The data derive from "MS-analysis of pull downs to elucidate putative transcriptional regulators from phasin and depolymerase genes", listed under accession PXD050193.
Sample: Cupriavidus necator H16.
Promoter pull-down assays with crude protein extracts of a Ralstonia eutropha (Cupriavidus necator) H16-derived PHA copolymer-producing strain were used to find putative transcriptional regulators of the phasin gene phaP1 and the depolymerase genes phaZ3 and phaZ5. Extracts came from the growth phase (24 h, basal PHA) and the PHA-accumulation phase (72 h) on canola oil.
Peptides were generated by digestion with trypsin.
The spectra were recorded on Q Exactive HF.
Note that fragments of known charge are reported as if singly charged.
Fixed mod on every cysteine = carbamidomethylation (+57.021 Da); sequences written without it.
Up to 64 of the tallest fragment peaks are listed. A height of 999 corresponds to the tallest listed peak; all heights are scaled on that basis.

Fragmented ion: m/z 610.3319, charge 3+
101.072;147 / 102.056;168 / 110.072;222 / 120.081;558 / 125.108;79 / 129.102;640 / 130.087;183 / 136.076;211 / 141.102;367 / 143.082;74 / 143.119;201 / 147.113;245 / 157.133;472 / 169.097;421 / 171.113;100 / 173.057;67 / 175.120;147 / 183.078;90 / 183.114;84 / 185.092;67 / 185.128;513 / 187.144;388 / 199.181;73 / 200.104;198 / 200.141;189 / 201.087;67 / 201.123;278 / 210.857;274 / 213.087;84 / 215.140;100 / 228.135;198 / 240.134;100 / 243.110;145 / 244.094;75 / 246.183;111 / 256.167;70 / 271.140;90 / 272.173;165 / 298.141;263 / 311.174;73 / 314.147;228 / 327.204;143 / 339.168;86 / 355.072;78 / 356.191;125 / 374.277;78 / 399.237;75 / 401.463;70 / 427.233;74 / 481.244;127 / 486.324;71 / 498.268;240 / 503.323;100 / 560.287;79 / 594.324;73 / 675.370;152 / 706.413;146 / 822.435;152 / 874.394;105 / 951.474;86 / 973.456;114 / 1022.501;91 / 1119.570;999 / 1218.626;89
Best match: LAAQNLVPAEFGDEKVK [99%]
Modified residues: none
Elemental formula: C82H133N21O26
Theoretical neutral mass: 1827.9731 Da
Cleavages seen: 13 of 16
Protein's organism: Cupriavidus necator
Observed mass: 1827.974 Da
Fragment assignments:
m/z 1119.570: y10
m/z 129.102: y1-H2O
m/z 120.081: imm. F
m/z 185.128: b2
m/z 157.133: a2
m/z 298.141: int PAE
m/z 147.113: y1
m/z 498.268: b5
m/z 314.147: int AQN
m/z 130.087: y1-NH3
m/z 102.056: imm. E
m/z 675.370: y6
m/z 822.435: y7
m/z 101.072: imm. Q
m/z 327.204: int NLV
m/z 481.244: b5-NH3
m/z 356.191: int QNL
m/z 246.183: y2
m/z 503.323: y4
m/z 1022.501: y9
m/z 271.140: int AAQ
m/z 1218.626: y11
m/z 951.474: y8
m/z 560.287: y10 2+
m/z 374.277: y3
m/z 427.233: int AQNL
m/z 594.324: b6-NH3
m/z 256.167: b3